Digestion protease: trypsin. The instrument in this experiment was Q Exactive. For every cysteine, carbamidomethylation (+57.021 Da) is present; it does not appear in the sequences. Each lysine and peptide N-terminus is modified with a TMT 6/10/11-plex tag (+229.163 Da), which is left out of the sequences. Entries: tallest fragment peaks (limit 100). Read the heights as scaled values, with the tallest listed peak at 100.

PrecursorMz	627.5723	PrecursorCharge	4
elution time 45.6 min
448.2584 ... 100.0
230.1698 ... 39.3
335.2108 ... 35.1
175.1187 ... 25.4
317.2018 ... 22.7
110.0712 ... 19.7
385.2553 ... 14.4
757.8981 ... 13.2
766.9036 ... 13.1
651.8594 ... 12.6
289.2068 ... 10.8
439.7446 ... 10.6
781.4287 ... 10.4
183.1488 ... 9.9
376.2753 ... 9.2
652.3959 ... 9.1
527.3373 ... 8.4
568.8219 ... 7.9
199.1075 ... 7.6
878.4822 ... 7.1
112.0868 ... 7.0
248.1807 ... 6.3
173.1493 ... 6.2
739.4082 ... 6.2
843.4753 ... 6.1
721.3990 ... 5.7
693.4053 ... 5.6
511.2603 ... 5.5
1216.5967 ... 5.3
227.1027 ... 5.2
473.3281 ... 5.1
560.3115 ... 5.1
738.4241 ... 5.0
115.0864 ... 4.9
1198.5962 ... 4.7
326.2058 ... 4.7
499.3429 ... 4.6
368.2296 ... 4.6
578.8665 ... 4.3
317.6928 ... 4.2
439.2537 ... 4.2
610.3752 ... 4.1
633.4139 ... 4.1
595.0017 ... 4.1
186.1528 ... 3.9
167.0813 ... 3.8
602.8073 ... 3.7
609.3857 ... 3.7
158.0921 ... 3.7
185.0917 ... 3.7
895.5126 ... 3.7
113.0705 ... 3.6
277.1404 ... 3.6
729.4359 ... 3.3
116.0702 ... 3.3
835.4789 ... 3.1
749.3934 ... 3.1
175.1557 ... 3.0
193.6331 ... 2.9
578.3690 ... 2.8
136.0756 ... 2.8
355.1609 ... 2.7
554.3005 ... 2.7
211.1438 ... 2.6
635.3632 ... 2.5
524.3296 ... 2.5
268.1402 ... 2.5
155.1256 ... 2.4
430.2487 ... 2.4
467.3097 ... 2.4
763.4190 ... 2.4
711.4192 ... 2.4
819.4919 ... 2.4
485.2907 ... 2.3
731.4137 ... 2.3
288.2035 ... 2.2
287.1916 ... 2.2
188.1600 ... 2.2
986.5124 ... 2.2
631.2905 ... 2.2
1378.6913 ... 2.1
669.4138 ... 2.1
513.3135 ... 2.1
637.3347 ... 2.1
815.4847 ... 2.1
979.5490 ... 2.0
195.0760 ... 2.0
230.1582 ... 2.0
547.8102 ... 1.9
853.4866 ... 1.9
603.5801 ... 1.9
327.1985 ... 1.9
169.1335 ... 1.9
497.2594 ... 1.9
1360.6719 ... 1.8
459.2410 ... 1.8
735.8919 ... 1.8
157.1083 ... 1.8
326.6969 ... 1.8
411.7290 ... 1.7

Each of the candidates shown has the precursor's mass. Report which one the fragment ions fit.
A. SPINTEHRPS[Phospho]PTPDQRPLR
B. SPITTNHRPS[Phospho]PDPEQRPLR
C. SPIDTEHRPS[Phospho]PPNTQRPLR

B, i.e. SPITTNHRPS[Phospho]PDPEQRPLR.

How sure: near certain
Peak annotations:
- immonium H, 110.0712
- immonium R-NH3, 112.0868
- y(1)-H2O, 157.1083
- y(1)-NH3, 158.0921
- y(1), 175.1187
- internal-PI-CO, 183.1488
- internal-PE-CO, 199.1075
- internal-PI, 211.1438
- internal-PE, 227.1027
- tag ion, 230.1698
- y(2), 288.2035
- a(1), 289.2068
- b(1), 317.2018
- y(5)-NH3^2, 326.6969
- y(5)^2, 335.2108
- internal-PEQ, 355.1609
- y(3)-NH3, 368.2296
- y(3), 385.2553
- y(7)-H2O^2, 439.2537
- y(7)-NH3^2, 439.7446
- y(7)^2, 448.2584
- y(8)-NH3^2, 497.2594
- a(3), 499.3429
- internal-PEQR, 511.2603
- y(4)-NH3, 524.3296
- b(3), 527.3373
- y(9)^2, 554.3005
- b(8)-NH3^2, 560.3115
- b(8)^2, 568.8219
- b(4)-H2O, 610.3752
- y(11)-H3PO4^2, 637.3347
- b(10)-H3PO4^2, 651.8594
- y(5), 669.4138
- b(5)-H2O, 711.4192
- internal-PEQRPL, 721.3990
- b(5), 729.4359
- b(12)-H3PO4^2, 757.8981
- y(6)-NH3, 781.4287
- a(6), 815.4847
- b(6), 843.4753
- y(7)-NH3, 878.4822
- y(7), 895.5126